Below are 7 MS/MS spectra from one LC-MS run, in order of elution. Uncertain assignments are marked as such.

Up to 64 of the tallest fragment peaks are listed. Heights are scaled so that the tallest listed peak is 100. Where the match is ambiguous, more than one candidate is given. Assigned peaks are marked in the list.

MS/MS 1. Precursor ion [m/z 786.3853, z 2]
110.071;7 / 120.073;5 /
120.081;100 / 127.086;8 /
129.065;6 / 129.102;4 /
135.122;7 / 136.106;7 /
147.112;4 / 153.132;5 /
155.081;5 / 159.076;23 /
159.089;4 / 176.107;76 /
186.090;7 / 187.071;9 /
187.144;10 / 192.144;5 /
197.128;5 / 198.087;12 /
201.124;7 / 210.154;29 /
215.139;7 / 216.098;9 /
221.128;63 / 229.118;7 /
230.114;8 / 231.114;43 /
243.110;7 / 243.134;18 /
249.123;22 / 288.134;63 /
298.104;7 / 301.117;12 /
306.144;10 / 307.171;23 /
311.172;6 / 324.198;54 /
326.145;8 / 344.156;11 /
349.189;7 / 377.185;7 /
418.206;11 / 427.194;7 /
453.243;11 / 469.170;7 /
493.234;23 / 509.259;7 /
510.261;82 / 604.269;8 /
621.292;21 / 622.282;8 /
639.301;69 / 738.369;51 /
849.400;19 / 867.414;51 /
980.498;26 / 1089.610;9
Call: unassigned

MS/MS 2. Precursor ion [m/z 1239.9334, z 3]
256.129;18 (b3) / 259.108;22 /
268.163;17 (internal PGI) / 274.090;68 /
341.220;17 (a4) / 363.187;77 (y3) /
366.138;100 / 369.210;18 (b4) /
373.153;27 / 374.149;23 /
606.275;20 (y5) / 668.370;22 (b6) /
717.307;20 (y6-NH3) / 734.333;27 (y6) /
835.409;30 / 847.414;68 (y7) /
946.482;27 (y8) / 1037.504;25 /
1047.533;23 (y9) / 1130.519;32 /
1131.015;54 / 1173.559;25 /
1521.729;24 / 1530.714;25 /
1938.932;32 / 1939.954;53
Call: TPGIWLLHC[Carbamidomethyl]HVTDHIHAGMETTYTVLQNEDTK (0.90)

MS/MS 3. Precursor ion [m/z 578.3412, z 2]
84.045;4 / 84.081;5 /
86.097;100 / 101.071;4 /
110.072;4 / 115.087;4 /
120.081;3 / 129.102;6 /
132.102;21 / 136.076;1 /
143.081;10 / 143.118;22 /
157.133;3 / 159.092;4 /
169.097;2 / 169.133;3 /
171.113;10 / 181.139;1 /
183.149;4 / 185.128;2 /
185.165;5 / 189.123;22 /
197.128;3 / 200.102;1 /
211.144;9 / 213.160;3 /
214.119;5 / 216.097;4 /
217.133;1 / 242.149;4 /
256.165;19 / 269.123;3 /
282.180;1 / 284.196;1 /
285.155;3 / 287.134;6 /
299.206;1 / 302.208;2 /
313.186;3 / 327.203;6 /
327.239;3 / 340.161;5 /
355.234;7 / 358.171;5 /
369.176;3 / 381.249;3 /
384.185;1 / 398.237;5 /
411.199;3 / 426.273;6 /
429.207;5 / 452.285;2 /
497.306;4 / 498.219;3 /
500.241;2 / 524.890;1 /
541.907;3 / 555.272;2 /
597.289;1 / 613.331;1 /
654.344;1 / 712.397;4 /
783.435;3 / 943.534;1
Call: not identified

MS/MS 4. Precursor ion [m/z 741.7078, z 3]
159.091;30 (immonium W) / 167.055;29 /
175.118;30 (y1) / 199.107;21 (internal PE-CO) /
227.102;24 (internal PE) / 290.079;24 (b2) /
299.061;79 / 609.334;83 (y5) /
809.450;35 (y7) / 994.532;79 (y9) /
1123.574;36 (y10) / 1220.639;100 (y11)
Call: EC[Carbamidomethyl]IWTITVPEGQTVSLSFR (0.90)

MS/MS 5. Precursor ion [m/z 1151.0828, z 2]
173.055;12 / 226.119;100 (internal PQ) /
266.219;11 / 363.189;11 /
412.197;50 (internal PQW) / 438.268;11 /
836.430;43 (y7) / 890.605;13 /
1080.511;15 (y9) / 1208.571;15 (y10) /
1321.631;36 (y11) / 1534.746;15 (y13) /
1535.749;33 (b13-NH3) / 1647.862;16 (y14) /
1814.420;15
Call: LEPQWINVLQEDSVTLTC[Carbamidomethyl]R (0.90)

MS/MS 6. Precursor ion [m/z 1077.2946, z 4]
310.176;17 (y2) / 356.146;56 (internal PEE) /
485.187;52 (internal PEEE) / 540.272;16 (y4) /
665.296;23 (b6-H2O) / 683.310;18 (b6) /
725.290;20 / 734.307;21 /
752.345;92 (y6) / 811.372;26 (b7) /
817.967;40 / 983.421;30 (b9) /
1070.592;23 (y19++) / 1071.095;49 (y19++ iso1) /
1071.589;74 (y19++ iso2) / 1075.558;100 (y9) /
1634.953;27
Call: VTYM[Oxidation]TAQGDPEEEVIGTVMVPGSQNNLLLKPLLPDTEYK (0.60) or another sequence or form (0.40)

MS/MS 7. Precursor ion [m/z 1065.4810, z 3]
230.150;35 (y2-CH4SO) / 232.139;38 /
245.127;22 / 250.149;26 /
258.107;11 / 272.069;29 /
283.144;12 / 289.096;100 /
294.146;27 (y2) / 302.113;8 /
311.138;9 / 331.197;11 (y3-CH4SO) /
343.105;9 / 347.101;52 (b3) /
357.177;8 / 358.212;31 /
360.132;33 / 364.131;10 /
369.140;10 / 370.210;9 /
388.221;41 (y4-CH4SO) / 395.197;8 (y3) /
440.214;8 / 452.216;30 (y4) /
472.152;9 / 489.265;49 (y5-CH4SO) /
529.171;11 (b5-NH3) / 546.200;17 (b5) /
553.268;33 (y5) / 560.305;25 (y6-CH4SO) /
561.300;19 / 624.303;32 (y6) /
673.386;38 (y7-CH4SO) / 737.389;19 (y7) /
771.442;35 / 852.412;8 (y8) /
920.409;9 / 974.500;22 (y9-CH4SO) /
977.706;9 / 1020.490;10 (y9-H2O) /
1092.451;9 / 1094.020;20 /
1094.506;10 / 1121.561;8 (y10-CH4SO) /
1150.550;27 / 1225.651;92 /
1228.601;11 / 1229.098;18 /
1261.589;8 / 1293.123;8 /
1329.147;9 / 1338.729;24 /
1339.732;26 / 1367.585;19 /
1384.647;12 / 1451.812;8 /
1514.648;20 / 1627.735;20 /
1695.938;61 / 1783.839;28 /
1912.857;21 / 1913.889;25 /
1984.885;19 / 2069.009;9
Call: GEC[Carbamidomethyl]QAEGVLFFQGDREWFWDLATGTM[Oxidation]K (0.90)

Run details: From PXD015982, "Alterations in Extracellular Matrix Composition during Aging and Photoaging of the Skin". The sample was taken from Homo sapiens. Sample details: material: skin, inner arm (sun-protected); extract: cellular fraction (NaCl/CHAPS). The enzyme used for digestion was trypsin. For these measurements the instrument was LTQ Orbitrap Velos.